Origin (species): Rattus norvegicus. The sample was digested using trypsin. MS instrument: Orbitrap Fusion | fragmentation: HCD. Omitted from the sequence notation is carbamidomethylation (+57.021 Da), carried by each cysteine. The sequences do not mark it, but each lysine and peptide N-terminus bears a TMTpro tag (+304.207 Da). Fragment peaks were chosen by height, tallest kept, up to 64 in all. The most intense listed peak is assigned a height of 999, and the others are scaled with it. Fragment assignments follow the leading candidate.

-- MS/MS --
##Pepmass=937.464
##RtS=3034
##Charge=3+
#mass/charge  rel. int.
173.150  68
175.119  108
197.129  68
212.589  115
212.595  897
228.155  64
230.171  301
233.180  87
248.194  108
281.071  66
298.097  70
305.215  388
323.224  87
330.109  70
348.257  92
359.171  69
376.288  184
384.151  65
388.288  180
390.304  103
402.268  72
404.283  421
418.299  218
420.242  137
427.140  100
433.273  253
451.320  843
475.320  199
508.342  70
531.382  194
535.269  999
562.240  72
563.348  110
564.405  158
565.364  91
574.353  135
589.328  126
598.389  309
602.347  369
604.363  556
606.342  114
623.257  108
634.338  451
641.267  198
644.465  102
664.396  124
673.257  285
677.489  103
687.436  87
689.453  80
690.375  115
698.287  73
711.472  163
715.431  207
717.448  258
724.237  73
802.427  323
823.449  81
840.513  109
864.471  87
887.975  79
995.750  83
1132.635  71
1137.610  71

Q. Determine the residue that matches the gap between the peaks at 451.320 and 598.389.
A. The two peaks differ by 147.069; this matches phenylalanine (F), residue mass 147.068.

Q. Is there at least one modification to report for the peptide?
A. No, nothing to report.

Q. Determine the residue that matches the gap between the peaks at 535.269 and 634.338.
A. Spacing 99.069 -> valine (V), residue mass 99.068.

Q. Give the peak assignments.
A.
305.215: tag ion
384.151: internal-PDGN
420.242: b1
427.140: internal-CHE
451.320: y1
535.269: b2
598.389: y2
606.342: a3
634.338: b3
711.472: y3
802.427: b5
840.513: y4
1137.610: y6

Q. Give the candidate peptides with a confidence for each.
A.
#1 DDVPAPDGNSCQICHEIFK | 0.99

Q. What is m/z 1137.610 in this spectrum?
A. m/z 1137.610: y6, the last 6 residues (CHEIFK), charge 1+.

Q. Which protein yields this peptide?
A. E3 ubiquitin-protein ligase TTC3 (Ttc3, D3ZSP7), residues 1942 to 1960.

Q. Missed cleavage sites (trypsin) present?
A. No missed cleavages.

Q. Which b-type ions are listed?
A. b1, b2, b3 and b5.